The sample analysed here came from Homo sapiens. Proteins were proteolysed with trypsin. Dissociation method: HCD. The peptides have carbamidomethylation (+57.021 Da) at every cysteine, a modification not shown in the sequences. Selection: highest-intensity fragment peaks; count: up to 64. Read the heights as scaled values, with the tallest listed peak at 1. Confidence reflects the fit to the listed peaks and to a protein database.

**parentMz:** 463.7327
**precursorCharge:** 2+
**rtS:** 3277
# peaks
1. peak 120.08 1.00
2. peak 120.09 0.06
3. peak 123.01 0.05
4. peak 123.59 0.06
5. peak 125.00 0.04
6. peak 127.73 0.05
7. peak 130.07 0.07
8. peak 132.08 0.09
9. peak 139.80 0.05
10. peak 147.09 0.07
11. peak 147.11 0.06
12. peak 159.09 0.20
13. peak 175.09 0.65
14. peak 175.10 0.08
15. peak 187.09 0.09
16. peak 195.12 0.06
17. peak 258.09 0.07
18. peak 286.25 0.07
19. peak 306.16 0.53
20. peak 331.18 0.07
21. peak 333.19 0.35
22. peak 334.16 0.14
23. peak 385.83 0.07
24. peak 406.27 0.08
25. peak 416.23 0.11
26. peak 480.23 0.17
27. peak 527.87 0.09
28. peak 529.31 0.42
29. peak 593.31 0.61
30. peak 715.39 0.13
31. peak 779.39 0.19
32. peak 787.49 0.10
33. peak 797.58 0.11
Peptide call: FWLM[Oxidation]WK 0.99
Elemental formula: C48H63N9O8S
Theoretical neutral mass: 925.4520 Da
Precursor mass error: -1.3 ppm
Intensity explained: 65%
Neutral mass: 925.451 Da
Order not shown by the fragments: none
Ions assigned: 147.11 = y1, 333.19 = y2, 480.23 = y3, 593.31 = y4, 779.39 = y5, 334.16 = b2, 416.23 = y3-CH4SO, 529.31 = y4-CH4SO, 715.39 = y5-CH4SO, 306.16 = a2, 120.08 = F immonium, 159.09 = W immonium